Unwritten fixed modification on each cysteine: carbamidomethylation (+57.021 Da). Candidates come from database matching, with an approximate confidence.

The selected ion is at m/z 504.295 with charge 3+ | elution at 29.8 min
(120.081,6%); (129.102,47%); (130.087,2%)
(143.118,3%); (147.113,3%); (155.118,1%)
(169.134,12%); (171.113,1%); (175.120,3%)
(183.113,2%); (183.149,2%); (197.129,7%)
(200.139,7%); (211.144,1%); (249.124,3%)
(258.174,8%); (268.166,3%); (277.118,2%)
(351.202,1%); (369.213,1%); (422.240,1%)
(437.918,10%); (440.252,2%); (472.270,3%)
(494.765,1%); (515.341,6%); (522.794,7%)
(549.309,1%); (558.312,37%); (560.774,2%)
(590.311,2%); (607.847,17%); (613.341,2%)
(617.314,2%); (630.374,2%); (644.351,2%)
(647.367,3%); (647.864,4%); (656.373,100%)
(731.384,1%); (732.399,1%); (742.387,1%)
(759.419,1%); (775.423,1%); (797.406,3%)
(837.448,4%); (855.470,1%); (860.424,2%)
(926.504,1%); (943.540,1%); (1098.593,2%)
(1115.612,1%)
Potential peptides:
1) AKPVATALEDLRAR (0.99)
PTMs: none; Elemental formula: C65H115N21O20; Monoisotopic mass: 1509.8627 Da; Share of listed intensity explained: 74%; Observed mass: 1509.863 Da
Annotated peaks: 175.120 y1 | 515.341 y4 | 258.174 y4(2+) | 630.374 y5 | 759.419 y6 | 943.540 y8 | 472.270 y8(2+) | 522.794 y9(2+) | 1115.612 y10 | 558.312 y10(2+) | 607.847 y11(2+) | 656.373 y12(2+) | 437.918 y12(3+) | 200.139 b2 | 613.341 y5-NH3 | 742.387 y6-NH3 | 855.470 y7-NH3 | 926.504 y8-NH3 | 1098.593 y10-NH3 | 549.309 y10-H2O(2+) | 647.367 y12-H2O(2+) | 647.864 y12-NH3(2+) | 183.113 b2-NH3 | 143.118 int. VA-CO | 169.134 int. PV-CO | 171.113 int. VA | 197.129 int. PV | 268.166 int. PVA | 369.213 int. PVAT | 440.252 int. PVATA

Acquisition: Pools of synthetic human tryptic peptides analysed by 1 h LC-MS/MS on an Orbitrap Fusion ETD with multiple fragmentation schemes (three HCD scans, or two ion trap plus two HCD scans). Conditions of this sample: run type: standard. Fragmentation technique: HCD. These are synthetic peptides, not a digest.